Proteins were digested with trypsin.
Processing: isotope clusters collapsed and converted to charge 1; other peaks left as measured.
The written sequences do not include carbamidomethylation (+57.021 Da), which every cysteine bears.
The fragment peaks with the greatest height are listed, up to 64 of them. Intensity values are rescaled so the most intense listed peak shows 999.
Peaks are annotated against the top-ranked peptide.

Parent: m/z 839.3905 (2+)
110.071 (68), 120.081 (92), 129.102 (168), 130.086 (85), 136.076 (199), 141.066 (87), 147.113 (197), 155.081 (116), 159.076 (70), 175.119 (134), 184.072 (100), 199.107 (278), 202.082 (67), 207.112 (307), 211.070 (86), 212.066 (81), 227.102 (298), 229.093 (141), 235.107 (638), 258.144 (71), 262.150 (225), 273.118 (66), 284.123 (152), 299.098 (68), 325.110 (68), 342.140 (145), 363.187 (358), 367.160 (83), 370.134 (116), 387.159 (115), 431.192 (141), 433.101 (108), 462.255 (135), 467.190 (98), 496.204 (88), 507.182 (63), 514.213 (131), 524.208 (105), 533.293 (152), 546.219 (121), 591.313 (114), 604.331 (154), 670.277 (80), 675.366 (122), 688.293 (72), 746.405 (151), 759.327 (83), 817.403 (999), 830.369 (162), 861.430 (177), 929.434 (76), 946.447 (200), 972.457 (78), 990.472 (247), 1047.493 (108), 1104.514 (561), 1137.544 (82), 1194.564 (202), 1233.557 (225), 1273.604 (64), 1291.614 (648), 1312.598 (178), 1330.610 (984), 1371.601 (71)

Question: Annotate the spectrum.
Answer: Imm-F 120.081, y1-H2O 129.102, y1-NH3 130.086, b2-H2O 141.066, y1 147.113, b2 159.076, y2-H2O 258.144, b3 273.118, y3 363.187, b4-NH3 370.134, b4 387.159, int(PGFE) 431.192, y4 462.255, b5-NH3 467.190, b6-NH3 524.208, y5 533.293, int(PGFED) 546.219, y6 604.331, y7 675.366, y8 746.405, y9 861.430, y10-H2O 972.457, y10 990.472, y11 1137.544, y12 1194.564, y13-H2O 1273.604, y13 1291.614

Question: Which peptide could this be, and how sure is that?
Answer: ASNNPGFEDAAAAVSEK (confidence 99%)

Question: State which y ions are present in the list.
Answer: y1, y3, y4, y5, y6, y7, y8, y9, y10, y11, y12 and y13.

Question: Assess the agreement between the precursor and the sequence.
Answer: The error is +1.3 ppm relative to the theoretical m/z of 839.3894.

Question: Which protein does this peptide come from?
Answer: alpha-1,2-Mannosidase (LOC118263656, A0A9R0E6P9, Spodoptera frugiperda), residues 334 to 350.

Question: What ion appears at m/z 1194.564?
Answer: That peak, m/z 1194.564, is y12: the last 12 residues (GFEDAAAAVSEK), charge 1+.